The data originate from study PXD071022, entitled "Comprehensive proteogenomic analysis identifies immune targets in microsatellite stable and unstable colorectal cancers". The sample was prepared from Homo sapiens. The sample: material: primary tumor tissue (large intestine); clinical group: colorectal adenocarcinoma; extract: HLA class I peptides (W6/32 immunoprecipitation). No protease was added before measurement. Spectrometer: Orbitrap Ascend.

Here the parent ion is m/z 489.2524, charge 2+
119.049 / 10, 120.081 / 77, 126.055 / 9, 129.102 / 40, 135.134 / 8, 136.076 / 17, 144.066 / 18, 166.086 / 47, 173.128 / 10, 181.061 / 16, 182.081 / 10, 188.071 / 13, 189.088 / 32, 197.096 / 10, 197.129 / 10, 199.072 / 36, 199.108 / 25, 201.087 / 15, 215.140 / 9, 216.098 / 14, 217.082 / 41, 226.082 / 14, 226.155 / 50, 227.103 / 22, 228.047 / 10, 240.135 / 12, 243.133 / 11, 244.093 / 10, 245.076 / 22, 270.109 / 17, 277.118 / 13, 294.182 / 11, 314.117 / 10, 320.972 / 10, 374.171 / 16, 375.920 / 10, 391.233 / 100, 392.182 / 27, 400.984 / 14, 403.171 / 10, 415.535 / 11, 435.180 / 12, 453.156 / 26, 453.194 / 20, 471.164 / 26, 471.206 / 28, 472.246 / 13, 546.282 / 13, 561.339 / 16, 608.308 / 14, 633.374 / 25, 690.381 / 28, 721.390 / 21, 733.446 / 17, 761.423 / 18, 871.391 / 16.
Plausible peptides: {"DTAEAVPKF": 0.99}
Mass error: +3.8 ppm
Cleavages seen: 6 of 8
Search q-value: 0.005
From protein: RNA guanine-N7 methyltransferase activating subunit (RAMAC, Q9BTL3)
Location: 3-11
Measured neutral mass: 976.490 Da
Residues whose order the peaks leave open: D1-T2, A5-V6
Peak assignments:
y1: 166.09
y2: 294.18
y3: 391.23
y5: 561.34
y6: 690.38
y7: 761.42
b2: 217.08
b2-H2O: 199.07
b3-H2O: 270.11
a2: 189.09
F immonium: 120.08